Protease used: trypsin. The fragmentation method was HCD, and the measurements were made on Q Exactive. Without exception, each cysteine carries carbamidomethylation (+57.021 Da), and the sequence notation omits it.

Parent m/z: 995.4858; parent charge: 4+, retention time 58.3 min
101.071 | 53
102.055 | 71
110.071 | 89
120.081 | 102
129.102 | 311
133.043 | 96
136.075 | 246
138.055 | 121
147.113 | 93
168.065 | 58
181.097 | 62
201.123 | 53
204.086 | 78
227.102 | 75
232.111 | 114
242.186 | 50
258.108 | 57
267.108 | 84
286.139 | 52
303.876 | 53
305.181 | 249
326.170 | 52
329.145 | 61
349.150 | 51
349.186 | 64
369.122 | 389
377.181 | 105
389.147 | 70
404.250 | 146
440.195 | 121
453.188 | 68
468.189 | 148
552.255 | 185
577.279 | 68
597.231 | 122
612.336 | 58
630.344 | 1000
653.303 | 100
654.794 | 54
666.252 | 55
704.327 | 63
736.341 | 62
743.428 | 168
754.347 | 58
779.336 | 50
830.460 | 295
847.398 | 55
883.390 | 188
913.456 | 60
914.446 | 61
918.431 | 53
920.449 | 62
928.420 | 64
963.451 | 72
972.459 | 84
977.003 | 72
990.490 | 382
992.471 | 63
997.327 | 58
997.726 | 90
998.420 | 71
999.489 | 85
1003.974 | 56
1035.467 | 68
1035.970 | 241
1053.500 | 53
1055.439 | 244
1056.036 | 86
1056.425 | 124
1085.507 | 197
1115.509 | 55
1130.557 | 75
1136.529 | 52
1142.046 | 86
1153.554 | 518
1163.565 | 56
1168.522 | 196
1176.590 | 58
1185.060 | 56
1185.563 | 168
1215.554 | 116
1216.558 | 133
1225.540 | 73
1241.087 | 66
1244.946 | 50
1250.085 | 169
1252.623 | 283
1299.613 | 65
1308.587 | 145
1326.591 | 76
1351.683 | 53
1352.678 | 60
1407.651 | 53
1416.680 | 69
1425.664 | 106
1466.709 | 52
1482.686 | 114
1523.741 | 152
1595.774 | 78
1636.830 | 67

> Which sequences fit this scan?
HEWVTTEN[Deamidated]GIGTVGISNFAQEALGDVVYCSLPEVGTK (99%)

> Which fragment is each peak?
* 630.344 = y(6)
* 1153.554 = y(10)
* 990.490 = y(9)
* 129.102 = y(1)-H2O
* 830.460 = y(8)
* 1252.623 = y(11)
* 305.181 = y(3)
* 136.075 = Imm-Y
* 1055.439 = b(9)
* 1168.522 = b(10)
* 883.390 = b(7)
* 552.255 = b(4)
* 743.428 = y(7)
* 1523.741 = y(14)
* 404.250 = y(4)
* 1308.587 = b(12)-H2O
* 1482.686 = b(14)
* 1425.664 = b(13)
* 120.081 = Imm-F
* 653.303 = b(5)
* 133.043 = Imm-C(cam)
* 147.113 = y(1)
* 110.071 = Imm-H
* 972.459 = b(18)^2
* 267.108 = b(2)
* 1595.774 = b(15)
* 1326.591 = b(12)
* 227.102 = int PE
* 1225.540 = b(11)
* 963.451 = b(18)-H2O^2
* 102.055 = Imm-E
* 998.420 = b(8)
* 453.188 = b(3)
* 577.279 = y(10)^2
* 1636.830 = y(15)
* 704.327 = b(13)-H2O^2
* 736.341 = b(6)-H2O
* 329.145 = int AQE
* 1352.678 = y(12) 13C
* 754.347 = b(6)
* 612.336 = y(6)-H2O
* 258.108 = int QE
* 654.794 = b(12)-H2O^2
* 101.071 = Imm-Q
* 1407.651 = b(13)-H2O
* 201.123 = int VT
* 1351.683 = y(12)
* 286.139 = int N[Deamidated]GI
* 1136.529 = b(21)^2
* 1466.709 = y(13)
* 326.170 = int PEV
* 349.150 = int SNF

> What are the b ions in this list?
b2, b3, b4, b5, b6, b7, b8, b9, b10, b11, b12, b13, b14, b15, b18 and b21.